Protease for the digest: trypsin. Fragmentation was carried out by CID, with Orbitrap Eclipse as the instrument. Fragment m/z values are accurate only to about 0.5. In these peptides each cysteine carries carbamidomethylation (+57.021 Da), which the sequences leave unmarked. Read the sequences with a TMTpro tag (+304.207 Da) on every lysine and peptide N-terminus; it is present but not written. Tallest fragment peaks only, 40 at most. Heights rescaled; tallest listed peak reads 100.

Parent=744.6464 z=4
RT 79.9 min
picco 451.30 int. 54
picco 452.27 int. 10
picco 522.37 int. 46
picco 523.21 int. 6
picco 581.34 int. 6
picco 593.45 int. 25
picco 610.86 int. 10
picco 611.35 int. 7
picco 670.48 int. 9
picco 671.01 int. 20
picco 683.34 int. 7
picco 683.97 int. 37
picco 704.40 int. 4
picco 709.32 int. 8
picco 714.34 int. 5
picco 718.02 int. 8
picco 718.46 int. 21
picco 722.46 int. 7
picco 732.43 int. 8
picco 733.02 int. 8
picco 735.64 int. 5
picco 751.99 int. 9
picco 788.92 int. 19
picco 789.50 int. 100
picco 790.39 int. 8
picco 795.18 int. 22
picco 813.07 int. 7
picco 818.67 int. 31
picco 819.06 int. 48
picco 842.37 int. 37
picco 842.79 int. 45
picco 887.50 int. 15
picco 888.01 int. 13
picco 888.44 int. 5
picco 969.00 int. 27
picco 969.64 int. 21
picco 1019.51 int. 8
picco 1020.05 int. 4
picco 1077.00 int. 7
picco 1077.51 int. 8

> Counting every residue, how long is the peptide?
Peptide length = 22 residues.

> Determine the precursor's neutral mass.
(m/z − 1.00728) × 4 = 2974.556 Da.

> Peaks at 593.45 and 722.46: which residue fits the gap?
The spacing comes out at 129.01. That corresponds to glutamate (E), residue mass 129.04.

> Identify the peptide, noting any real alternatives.
IREFAEAVGDANPVYTDTEAAK, firm

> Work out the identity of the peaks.
451.30 y(1)
522.37 y(2)
593.45 y(3)
722.46 y(4)
610.86 b(8)++
732.43 b(11)++
789.50 b(12)++
887.50 b(14)++
969.00 b(15)++
1077.51 b(17)++
704.40 y(4)-H2O
452.27 y(1) 13C
523.21 y(2) 13C